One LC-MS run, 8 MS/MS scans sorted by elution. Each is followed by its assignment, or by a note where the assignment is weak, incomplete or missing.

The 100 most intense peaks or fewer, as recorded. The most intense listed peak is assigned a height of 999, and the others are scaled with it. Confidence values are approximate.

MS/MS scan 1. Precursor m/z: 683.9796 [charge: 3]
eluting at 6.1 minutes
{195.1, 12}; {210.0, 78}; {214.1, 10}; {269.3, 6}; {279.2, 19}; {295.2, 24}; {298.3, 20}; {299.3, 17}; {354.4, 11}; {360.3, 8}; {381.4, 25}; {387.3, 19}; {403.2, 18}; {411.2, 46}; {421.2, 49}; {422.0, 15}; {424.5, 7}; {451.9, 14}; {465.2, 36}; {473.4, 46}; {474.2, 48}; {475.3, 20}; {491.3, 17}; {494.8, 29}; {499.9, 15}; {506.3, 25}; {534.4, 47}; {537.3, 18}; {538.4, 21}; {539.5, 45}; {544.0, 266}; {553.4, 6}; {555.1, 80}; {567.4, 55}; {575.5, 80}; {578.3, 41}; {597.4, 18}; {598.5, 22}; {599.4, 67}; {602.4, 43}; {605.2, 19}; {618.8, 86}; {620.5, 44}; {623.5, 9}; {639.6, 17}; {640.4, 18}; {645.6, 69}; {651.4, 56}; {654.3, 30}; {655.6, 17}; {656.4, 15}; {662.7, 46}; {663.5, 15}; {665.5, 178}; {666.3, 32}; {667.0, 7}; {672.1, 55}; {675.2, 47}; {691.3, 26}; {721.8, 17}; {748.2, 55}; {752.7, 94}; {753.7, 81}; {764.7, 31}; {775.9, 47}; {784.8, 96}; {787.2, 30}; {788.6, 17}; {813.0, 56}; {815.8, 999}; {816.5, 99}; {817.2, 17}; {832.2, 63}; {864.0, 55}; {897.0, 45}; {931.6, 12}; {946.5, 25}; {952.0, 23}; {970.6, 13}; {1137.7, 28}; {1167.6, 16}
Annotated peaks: -
Sequence: none found

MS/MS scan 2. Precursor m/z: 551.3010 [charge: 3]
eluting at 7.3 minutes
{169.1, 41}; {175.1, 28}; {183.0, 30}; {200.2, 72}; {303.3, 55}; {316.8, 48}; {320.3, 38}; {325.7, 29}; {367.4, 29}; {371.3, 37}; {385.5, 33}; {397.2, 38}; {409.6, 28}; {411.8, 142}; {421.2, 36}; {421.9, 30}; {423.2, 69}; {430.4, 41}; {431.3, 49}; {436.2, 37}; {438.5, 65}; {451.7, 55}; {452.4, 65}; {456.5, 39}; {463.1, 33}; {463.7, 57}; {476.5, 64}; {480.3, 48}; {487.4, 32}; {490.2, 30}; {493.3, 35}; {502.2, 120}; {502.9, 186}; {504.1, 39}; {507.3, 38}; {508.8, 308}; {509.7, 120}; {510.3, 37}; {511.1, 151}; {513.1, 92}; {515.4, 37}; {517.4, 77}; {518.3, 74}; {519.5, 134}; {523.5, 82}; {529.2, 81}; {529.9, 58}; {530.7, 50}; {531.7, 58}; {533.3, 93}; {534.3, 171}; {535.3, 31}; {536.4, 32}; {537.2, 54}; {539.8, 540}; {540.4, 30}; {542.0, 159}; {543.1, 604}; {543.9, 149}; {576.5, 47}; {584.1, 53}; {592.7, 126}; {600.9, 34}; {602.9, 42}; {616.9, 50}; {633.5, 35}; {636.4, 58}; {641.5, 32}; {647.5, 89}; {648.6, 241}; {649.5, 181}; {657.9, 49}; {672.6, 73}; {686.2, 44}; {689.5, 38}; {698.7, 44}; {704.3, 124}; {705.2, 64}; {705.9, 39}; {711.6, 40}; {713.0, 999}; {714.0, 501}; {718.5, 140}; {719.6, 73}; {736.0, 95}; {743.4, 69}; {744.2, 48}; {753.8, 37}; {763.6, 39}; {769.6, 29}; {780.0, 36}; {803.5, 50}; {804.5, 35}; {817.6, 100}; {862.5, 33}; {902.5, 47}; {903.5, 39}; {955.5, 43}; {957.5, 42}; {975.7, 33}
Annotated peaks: -
Sequence: not identified

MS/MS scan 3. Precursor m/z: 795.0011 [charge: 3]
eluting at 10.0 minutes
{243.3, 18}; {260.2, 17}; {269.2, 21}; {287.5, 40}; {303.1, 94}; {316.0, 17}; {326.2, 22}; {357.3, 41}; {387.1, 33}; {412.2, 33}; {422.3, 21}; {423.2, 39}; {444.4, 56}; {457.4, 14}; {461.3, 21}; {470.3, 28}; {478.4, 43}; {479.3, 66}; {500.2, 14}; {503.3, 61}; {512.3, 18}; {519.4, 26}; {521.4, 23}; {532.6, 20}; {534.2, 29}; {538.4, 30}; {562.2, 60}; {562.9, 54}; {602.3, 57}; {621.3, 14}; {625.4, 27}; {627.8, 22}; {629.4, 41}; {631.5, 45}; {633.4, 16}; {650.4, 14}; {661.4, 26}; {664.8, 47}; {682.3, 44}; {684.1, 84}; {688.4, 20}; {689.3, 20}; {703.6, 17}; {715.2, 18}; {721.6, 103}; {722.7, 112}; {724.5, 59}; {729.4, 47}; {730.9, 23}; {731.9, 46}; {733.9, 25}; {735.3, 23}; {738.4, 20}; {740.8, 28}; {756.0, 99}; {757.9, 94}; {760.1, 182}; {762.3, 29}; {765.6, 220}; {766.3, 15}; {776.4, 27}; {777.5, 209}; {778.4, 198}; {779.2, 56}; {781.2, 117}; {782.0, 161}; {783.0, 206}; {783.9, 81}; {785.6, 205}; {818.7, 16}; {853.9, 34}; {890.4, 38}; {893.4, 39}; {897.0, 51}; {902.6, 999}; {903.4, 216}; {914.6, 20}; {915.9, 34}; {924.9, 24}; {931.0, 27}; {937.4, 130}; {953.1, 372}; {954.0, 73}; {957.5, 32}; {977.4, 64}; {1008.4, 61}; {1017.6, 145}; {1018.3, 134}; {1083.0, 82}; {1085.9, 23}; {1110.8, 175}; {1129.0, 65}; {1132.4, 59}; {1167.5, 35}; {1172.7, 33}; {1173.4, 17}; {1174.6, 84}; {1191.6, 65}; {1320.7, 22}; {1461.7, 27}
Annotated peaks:
479.3  b(4)
562.2  b(5)-H2O
688.4  y(13)++
689.3  y(7)
721.6  y(20)+++
731.9  y(14)++
760.1  y(8)
853.9  y(16)++
902.6  y(17)++
953.1  y(18)++
1008.4  b(9)
1017.6  y(19)++
1110.8  y(21)++
1132.4  y(11)
Sequence: YGEETPDESENRSEAGDNQGAK (98%)

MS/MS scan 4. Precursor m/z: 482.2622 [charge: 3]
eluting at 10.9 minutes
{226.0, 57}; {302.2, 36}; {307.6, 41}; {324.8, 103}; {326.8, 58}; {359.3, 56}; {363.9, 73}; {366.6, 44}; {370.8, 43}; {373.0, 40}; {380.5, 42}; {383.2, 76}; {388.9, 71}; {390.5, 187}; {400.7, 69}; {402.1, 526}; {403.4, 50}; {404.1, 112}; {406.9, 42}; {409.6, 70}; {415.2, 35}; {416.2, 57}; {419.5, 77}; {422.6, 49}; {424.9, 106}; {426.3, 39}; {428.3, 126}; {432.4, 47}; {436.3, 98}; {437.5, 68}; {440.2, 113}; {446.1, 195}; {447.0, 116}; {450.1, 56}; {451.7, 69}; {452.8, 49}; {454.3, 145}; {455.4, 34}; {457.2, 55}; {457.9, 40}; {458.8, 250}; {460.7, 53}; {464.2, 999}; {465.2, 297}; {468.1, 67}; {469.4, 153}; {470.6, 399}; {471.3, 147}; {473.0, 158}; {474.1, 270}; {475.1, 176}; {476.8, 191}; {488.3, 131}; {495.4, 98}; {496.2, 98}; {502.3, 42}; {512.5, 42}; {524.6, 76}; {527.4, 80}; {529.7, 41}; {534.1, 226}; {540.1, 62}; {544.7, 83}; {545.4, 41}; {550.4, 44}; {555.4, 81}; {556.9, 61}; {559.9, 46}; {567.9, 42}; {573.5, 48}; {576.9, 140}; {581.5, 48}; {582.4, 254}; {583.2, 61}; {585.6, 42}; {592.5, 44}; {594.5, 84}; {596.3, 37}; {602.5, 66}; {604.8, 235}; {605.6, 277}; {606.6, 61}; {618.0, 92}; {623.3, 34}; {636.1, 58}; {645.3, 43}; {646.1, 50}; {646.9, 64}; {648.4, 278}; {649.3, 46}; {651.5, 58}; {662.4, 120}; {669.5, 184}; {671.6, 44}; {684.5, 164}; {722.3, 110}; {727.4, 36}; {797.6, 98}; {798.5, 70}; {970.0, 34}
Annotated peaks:
324.8  y(5)++ or y(8)-H2O+++
359.3  y(3)
390.5  b(7)-H2O++
428.3  a(4)
446.1  y(7)++
470.6  b(8)-H2O++
488.3  y(4)
495.4  y(8)++
555.4  b(5)
648.4  y(5)
649.3  y(5) isotope
669.5  b(6)
797.6  b(7)
Sequence: RGLEVNKC(cam)EIAR (85%)

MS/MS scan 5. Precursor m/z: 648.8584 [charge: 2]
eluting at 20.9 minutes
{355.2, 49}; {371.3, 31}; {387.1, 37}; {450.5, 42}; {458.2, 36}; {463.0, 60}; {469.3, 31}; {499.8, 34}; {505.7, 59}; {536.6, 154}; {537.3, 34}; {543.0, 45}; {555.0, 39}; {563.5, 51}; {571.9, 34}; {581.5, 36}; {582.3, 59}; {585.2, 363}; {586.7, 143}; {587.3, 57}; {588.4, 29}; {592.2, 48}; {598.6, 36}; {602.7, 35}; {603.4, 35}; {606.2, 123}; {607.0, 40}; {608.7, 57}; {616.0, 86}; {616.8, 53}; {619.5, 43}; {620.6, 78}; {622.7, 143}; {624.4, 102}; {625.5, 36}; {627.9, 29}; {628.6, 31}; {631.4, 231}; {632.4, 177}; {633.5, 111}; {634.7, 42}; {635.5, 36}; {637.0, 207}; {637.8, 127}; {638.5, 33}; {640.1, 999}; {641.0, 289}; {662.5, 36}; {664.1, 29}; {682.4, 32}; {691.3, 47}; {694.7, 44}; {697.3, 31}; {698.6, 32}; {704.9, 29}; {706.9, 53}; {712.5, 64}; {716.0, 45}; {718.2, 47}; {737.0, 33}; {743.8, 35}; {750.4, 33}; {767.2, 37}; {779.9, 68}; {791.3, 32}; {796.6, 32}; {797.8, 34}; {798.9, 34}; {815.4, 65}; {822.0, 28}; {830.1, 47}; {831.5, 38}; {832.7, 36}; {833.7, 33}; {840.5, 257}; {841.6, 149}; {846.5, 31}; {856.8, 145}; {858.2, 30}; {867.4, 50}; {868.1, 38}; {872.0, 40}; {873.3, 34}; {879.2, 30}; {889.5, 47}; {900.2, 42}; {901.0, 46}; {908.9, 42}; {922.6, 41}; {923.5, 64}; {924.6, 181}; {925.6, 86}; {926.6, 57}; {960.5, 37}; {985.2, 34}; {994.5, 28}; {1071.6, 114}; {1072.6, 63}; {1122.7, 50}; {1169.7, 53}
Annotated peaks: -
Sequence: not identified

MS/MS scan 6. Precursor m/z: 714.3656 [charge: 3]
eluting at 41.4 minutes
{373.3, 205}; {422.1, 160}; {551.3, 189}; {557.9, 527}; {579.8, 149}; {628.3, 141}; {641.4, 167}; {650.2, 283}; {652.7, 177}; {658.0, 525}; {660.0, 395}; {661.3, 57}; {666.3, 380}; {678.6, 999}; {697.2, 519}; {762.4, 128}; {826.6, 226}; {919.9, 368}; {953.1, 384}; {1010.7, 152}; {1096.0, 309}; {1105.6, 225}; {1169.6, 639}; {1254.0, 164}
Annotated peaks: -
Sequence: no confident match

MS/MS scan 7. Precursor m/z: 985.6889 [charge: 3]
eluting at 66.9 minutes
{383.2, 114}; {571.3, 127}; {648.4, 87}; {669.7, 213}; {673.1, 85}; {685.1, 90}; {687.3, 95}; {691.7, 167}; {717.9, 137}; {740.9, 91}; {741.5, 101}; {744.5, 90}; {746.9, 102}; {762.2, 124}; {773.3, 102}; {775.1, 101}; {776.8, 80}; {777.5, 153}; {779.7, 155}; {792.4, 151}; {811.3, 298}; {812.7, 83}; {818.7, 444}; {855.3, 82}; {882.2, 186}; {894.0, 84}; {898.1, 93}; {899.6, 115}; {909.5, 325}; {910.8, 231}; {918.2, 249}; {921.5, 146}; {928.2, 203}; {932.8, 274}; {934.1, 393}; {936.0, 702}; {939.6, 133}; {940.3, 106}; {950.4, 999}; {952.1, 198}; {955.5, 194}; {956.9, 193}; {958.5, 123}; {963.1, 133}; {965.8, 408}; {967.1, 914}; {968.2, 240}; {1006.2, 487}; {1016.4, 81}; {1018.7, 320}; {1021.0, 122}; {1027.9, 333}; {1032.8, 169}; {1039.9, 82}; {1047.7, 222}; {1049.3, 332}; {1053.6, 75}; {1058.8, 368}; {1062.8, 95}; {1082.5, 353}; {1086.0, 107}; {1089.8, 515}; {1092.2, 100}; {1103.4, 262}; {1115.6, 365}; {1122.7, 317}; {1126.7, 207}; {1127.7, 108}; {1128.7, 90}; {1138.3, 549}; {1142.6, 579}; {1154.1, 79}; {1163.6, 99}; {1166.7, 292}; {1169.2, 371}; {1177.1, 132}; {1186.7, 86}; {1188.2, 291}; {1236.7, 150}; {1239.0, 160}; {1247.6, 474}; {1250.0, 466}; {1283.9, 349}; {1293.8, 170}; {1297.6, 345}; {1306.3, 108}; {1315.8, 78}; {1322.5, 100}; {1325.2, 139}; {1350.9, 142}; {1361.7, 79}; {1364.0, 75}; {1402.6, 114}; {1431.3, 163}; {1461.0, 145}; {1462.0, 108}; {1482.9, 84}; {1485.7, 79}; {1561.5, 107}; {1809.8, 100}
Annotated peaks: -
Sequence: unassigned

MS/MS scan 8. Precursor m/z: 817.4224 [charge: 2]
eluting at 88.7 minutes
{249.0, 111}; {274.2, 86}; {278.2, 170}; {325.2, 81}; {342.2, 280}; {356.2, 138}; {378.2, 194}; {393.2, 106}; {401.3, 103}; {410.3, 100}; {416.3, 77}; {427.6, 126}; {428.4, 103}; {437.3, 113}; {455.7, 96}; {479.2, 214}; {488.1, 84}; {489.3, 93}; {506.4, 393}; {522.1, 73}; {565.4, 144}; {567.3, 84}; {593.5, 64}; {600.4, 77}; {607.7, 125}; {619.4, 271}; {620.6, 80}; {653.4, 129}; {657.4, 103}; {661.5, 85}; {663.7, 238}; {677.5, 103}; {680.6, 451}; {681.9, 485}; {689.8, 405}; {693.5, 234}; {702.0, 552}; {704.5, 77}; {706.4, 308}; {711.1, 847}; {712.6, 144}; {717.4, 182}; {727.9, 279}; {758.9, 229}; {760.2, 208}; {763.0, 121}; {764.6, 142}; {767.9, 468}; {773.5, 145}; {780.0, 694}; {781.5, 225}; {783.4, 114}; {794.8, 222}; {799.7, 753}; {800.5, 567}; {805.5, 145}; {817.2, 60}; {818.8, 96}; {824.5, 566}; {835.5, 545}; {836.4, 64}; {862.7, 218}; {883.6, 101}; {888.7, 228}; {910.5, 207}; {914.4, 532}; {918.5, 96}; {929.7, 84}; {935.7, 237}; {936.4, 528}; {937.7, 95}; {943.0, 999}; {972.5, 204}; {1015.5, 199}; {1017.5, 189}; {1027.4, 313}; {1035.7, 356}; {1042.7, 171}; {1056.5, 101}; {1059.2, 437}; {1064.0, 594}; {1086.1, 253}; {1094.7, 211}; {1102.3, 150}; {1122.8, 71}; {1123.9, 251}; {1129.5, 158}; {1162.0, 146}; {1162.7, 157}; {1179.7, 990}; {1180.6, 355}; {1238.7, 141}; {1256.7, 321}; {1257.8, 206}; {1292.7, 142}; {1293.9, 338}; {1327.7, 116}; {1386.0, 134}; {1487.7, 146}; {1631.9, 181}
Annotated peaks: -
Sequence: none found

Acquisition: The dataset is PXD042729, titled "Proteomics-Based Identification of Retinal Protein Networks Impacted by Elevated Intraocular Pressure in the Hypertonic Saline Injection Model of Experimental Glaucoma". Material from Rattus norvegicus was analysed. Retinal protein extraction, reduction, alkylation and trypsin digestion; nanoLC on a 15 cm EASY-Spray PepMap C18 column with a 2 h gradient; data-dependent CID MS/MS on an LTQ Orbitrap Velos Pro; two technical repeats per sample. Protease for the digest: trypsin. Analysis was carried out on LTQ Orbitrap Velos. Fragment m/z values are accurate only to about 0.5.